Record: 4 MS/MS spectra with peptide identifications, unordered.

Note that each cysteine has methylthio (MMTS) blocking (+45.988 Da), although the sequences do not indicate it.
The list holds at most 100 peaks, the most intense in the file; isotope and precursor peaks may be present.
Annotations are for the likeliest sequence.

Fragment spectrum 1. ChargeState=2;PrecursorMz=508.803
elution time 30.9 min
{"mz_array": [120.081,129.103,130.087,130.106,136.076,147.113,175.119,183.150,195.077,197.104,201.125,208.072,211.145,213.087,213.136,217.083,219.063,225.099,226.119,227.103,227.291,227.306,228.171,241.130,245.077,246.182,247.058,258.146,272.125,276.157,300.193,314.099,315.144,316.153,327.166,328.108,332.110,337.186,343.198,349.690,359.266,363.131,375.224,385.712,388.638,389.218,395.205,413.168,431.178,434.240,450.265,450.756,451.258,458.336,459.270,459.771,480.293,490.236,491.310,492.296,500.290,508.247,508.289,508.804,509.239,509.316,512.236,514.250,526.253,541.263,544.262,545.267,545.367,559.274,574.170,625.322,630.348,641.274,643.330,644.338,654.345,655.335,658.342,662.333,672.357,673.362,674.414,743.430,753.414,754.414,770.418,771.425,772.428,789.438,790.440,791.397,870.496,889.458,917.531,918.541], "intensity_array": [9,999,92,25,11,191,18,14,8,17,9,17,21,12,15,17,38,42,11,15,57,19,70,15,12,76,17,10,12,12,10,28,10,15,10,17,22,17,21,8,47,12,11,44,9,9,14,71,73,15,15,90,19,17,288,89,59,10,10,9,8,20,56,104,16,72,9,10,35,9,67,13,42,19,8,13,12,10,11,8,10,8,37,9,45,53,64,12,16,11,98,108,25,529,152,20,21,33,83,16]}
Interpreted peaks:
* 147.113 = y1 +K
* 246.182 = y2 +V
* 359.266 = y3 +L
* 458.336 = y4 +V
* 545.367 = y5 +S
* 674.414 = y6 +E
* 789.438 = y7 +D
* 917.531 = y8 +K
* 459.270 = y8++
* 228.171 = b2 +VK
* 343.198 = b3 +D
* 559.274 = b5 +ES
* 658.342 = b6 +V
* 771.425 = b7 +L
* 870.496 = b8 +V
* 129.103 = y1-H2O
* 130.087 = y1-NH3
* 450.265 = y8-H2O++
* 450.756 = y8-NH3++
* 211.145 = b2-NH3
* 541.263 = b5-H2O
* 753.414 = b7-H2O
* 630.348 = a6
* 743.430 = a7
* 500.290 = parent-NH3++
* 508.804 = parent++
* 217.083 = int ES
* 245.077 = int DE
* 300.193 = int SVL
* 314.099 = int DES-H2O
* 316.153 = int ESV
* 332.110 = int DES
* 431.178 = int DESV
* 130.106 = y1-H2O M+1
* 451.258 = y8-NH3++ M+1
* 459.771 = y8++ M+1
* 754.414 = b7-H2O M+1
* 772.428 = b7 M+1
* 790.440 = y7 M+1
* 918.541 = y8 M+1
ID: VKDESVLVK (prob. 99%)
Mods: none; Theoretical neutral mass: 1015.5914 Da; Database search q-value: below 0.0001

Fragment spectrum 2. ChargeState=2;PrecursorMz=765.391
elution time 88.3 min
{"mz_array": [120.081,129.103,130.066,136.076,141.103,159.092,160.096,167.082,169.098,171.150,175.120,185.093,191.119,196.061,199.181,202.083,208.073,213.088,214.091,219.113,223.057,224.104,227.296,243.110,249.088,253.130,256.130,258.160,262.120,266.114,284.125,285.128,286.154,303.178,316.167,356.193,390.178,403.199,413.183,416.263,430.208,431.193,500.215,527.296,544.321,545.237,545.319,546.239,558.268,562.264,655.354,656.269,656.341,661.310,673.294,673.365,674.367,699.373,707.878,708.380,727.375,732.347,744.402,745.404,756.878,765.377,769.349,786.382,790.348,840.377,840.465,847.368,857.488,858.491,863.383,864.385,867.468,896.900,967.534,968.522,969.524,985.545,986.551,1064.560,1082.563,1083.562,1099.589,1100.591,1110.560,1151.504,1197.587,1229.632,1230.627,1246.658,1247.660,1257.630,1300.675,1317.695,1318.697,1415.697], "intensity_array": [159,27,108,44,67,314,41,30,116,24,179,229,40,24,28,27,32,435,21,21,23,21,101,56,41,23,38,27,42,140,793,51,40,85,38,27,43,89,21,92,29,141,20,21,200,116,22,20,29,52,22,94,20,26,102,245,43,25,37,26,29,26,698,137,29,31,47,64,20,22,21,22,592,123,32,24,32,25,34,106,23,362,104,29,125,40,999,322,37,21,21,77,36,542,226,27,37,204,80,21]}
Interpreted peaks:
* 175.120 = y1 +R
* 303.178 = y2 +Q
* 416.263 = y3 +L
* 544.321 = y4 +Q
* 673.365 = y5 +E
* 744.402 = y6 +A
* 857.488 = y7 +L
* 985.545 = y8 +Q
* 1099.589 = y9 +N
* 1246.658 = y10 +F
* 1317.695 = y11 +A
* 707.878 = y12++ +P
* 213.088 = b2 +DP
* 284.125 = b3 +A
* 431.193 = b4 +F
* 545.237 = b5 +N
* 673.294 = b6 +Q
* 786.382 = b7 +L
* 286.154 = y2-NH3
* 527.296 = y4-NH3
* 655.354 = y5-H2O
* 656.341 = y5-NH3
* 727.375 = y6-NH3
* 840.465 = y7-NH3
* 967.534 = y8-H2O
* 968.522 = y8-NH3
* 1082.563 = y9-NH3
* 1229.632 = y10-NH3
* 1300.675 = y11-NH3
* 266.114 = b3-H2O
* 413.183 = b4-H2O
* 656.269 = b6-NH3
* 769.349 = b7-NH3
* 185.093 = a2
* 256.130 = a3
* 403.199 = a4
* 756.878 = parent-NH3++
* 141.103 = int PA-CO
* 169.098 = int PA
* 191.119 = int AF-CO
* 219.113 = int AF
* 243.110 = int NQ
* 262.120 = int FN
* 316.167 = int PAF
* 356.193 = int NQL
* 390.178 = int FNQ
* 430.208 = int PAFN
* 558.268 = int PAFNQ
* 120.081 = F immonium
* 214.091 = b2 M+1
* 285.128 = b3 M+1
* 546.239 = b5 M+1
* 674.367 = y5 M+1
* 708.380 = y12++ M+1
* 745.404 = y6 M+1
* 858.491 = y7 M+1
* 969.524 = y8-NH3 M+1
* 986.551 = y8 M+1
* 1083.562 = y9-NH3 M+1
* 1100.591 = y9 M+1
* 1230.627 = y10-NH3 M+1
* 1247.660 = y10 M+1
* 1318.697 = y11 M+1
ID: DPAFNQLAEQLQR (prob. 99%)
Mods: none; Theoretical neutral mass: 1528.7634 Da; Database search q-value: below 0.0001

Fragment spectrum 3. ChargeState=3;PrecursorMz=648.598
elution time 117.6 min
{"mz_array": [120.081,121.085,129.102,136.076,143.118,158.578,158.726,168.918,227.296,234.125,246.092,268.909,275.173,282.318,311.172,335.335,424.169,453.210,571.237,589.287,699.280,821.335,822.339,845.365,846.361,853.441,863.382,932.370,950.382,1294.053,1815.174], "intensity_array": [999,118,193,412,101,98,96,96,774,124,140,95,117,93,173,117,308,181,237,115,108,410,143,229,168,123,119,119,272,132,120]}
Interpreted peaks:
* 275.173 = y2 +QK
* 424.169 = y3 +C
* 571.237 = y4 +F
* 821.335 = y6 +SY
* 950.382 = y7 +E
* 863.382 = b8
* 129.102 = y1-H2O
* 932.370 = y7-H2O
* 453.210 = b5-H2O
* 699.280 = b7-NH3
* 845.365 = b8-H2O
* 246.092 = int NM
* 120.081 = F immonium
* 136.076 = Y immonium
* 121.085 = F immonium M+1
* 822.339 = y6 M+1
* 846.361 = b8-H2O M+1
ID: EGGLNMNFMESYFCQK (prob. 90%)
Mods: only the fixed ones; Theoretical neutral mass: 1942.7722 Da; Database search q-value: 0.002

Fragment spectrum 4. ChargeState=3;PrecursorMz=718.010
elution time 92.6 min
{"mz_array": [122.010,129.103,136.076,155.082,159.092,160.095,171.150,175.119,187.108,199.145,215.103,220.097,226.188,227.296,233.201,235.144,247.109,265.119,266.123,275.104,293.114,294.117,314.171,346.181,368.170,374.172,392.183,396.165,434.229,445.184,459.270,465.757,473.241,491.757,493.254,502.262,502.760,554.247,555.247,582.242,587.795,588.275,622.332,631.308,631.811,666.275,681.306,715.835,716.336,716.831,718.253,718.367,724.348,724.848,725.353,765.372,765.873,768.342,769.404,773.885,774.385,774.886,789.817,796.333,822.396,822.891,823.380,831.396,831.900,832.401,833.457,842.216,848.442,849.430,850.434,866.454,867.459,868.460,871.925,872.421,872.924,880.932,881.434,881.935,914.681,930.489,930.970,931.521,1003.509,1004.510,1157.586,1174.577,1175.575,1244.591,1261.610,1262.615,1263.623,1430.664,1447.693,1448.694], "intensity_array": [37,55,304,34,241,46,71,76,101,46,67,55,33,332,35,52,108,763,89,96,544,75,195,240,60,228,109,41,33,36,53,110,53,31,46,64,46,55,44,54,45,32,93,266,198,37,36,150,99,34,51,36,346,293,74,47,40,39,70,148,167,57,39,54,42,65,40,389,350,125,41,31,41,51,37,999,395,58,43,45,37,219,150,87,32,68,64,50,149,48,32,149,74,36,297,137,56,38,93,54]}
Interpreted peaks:
* 175.119 = y1 +R
* 346.181 = y3 +GN
* 459.270 = y4 +L
* 622.332 = y5 +Y
* 769.404 = y6 +F
* 866.454 = y7 +P
* 1003.509 = y8 +H
* 502.262 = y8++
* 1174.577 = y10 +GN
* 587.795 = y10++
* 1261.610 = y11 +S
* 631.308 = y11++
* 1447.693 = y12 +W
* 724.348 = y12++
* 773.885 = y13++ +V
* 831.396 = y14++ +D
* 880.932 = y15++ +V
* 293.114 = b2 +EY
* 392.183 = b3 +V
* 849.430 = y7-NH3
* 1244.591 = y11-NH3
* 1430.664 = y12-NH3
* 715.835 = y12-NH3++
* 765.372 = y13-NH3++
* 822.396 = y14-H2O++
* 822.891 = y14-NH3++
* 871.925 = y15-H2O++
* 275.104 = b2-H2O
* 374.172 = b3-H2O
* 473.241 = b4-H2O
* 265.119 = a2
* 171.150 = int VV-CO
* 187.108 = int VD-CO
* 199.145 = int VV
* 215.103 = int VD
* 314.171 = int VVD
* 396.165 = int SGNH
* 445.184 = int WSGN
* 136.076 = Y immonium
* 159.092 = W immonium
* 160.095 = W immonium M+1
* 266.123 = a2 M+1
* 294.117 = b2 M+1
* 502.760 = y8++ M+1
* 631.811 = y11++ M+1
* 716.336 = y12-NH3++ M+1
* 716.831 = y12-NH3++ M+2
* 724.848 = y12++ M+1
* 725.353 = y12++ M+2
* 765.873 = y13-NH3++ M+1
* 774.385 = y13++ M+1
* 774.886 = y13++ M+2
* 831.900 = y14++ M+1
* 832.401 = y14++ M+2
* 850.434 = y7-NH3 M+1
* 867.459 = y7 M+1
* 868.460 = y7 M+2
* 872.421 = y15-H2O++ M+1
* 872.924 = y15-H2O++ M+2
* 881.434 = y15++ M+1
* 881.935 = y15++ M+2
* 1004.510 = y8 M+1
* 1175.575 = y10 M+1
* 1262.615 = y11 M+1
* 1263.623 = y11 M+2
* 1448.694 = y12 M+1
ID: EYVVDVWSGNHPFYLGNR (prob. 99%)
Mods: none; Theoretical neutral mass: 2151.0174 Da; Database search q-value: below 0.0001

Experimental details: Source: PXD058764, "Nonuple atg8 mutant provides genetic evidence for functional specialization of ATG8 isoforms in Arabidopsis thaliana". The sample comes from Arabidopsis thaliana. The study tests whether the nine ATG8 isoforms of Arabidopsis thaliana have specialised functions, using a nonuple atg8 mutant complemented with single isoforms. Proximity labelling proteomics (TurboID fused to ATG8A or ATG8H, with TurboID alone as control) in seedlings under nitrogen starvation or control medium identifies isoform-specific interactors. Experimental condition: strain: Col-0; material: seedlings, 7-day-old; extract: streptavidin pull-down of biotinylated proteins, on-bead trypsin digest. Proteins were cut into peptides with trypsin. Which instrument and fragmentation? Orbitrap Exploris 480 and HCD.